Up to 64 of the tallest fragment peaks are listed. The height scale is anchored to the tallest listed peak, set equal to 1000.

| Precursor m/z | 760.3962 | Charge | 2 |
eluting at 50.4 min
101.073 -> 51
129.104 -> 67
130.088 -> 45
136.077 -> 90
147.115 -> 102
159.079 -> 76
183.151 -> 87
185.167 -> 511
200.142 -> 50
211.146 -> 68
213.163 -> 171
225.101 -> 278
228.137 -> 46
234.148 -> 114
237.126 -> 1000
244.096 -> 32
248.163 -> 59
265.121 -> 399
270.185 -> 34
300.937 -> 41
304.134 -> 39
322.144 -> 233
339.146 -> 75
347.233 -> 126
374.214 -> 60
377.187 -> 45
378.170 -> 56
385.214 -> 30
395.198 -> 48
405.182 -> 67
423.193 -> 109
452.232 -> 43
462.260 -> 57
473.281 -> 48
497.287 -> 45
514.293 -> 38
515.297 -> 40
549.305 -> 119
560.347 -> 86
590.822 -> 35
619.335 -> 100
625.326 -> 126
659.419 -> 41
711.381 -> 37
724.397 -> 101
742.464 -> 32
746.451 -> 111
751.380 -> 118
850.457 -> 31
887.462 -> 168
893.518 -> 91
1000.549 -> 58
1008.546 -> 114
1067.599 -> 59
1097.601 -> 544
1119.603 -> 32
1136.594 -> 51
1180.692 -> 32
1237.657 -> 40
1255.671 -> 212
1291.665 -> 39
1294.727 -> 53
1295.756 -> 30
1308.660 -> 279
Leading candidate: TYGTPLYVYDVTK
Certainty: 99%
Molecular formula: C72H106N14O22
Calculated mass: 1518.7606 Da
Intensity explained: 62%
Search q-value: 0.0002
Assignments: y1 = 147.115 | y2 = 248.163 | y3 = 347.233 | y4 = 462.260 | y5 = 625.326 | y6 = 724.397 | y7 = 887.462 | y8 = 1000.549 | y9 = 1097.601 | y9^2 = 549.305 | y11 = 1255.671 | b2 = 265.121 | b3 = 322.144 | b4 = 423.193 | y1-H2O = 129.104 | y1-NH3 = 130.088 | y10-H2O^2 = 590.822 | y11-H2O = 1237.657 | y11-H2O^2 = 619.335 | b3-H2O = 304.134 | b4-H2O = 405.182 | a2 = 237.126 | a4 = 395.198 | internal GT = 159.079 | internal PL-CO = 183.151 | internal PL = 211.146 | internal PLY = 374.214 | internal VYD = 378.170 | internal PLYV = 473.281 | internal PLYVYD = 751.380 | imm. Y = 136.077
Likely interfering peptide: VIGDQDFSVNVISK (2+), giving b2 = 213.163 | y2 = 234.148 | b3 = 270.185 | b4 = 385.214 | y5 = 560.347 | y6 = 659.419 | y7 = 746.451 | y8 = 893.518 | y9 = 1008.546 | y12 = 1308.660

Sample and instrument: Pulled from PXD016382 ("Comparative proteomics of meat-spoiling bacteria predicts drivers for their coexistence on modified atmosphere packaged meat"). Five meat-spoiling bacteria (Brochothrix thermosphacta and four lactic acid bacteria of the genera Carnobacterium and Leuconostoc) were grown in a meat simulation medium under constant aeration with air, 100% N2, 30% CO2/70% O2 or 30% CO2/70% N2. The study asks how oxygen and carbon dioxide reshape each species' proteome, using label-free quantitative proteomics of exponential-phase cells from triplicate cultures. Experimental condition: material: bacterial cells; medium: meat simulation medium; time: exponential growth phase. Proteolysis: trypsin. Instrument = Q Exactive HF-X; fragmentation = HCD.